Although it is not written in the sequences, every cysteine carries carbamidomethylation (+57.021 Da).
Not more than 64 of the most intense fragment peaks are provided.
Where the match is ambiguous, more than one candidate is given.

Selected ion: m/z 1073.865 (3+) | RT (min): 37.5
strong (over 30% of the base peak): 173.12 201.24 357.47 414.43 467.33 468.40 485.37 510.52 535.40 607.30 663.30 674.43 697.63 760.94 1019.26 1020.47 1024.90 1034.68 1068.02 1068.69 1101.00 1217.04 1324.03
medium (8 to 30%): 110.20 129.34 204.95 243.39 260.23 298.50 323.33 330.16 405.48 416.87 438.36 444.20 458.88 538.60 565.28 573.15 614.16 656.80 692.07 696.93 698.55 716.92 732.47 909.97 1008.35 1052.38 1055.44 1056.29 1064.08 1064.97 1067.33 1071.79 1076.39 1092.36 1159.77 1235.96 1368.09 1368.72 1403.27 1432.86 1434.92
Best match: SLENETLN(+0.98)KEEDCHSPTSKPPKPDQPLK (confidence 45%); or SLENETLNKEEDCHSPTSKPPKPDQPLK picked at isotope +1 (confidence 45%)
Protein's organism: Mus musculus
Measured neutral mass: 3218.573 Da
Matched peaks (best match):
m/z 357.47: y3
m/z 697.63: y6
m/z 1101.00: b19^2+
m/z 1068.02: precursor-H2O^3+
m/z 467.33: y4-H2O
m/z 173.12: a2
m/z 201.24: b2
m/z 485.37: y4
m/z 674.43: b6
m/z 510.52: y9^2+
m/z 1324.03: y23^2+
m/z 1217.04: y21^2+
m/z 1159.77: y20^2+ or b10
m/z 698.55: y6 isotope
m/z 110.20: Imm-H
m/z 444.20: b4
m/z 692.07: b18^3+
m/z 1092.36: b19-H2O^2+
m/z 1432.86: y13
m/z 243.39: y4^2+ or y2-NH3
m/z 260.23: y2
m/z 1368.09: b24^2+
m/z 129.34: y1-H2O
m/z 330.16: b3

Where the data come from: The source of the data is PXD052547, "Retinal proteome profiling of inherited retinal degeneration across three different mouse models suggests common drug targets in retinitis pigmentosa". Material from Mus musculus was analysed. Sample conditions: material: retina; genotype: RhoP23H/WT heterozygous; health: retinitis pigmentosa model (autosomal dominant). Protease: trypsin. The measurements used Orbitrap Fusion Lumos as the mass spectrometer and HCD for fragmentation. Low-resolution MS/MS; allow 0.5 m/z on fragment masses.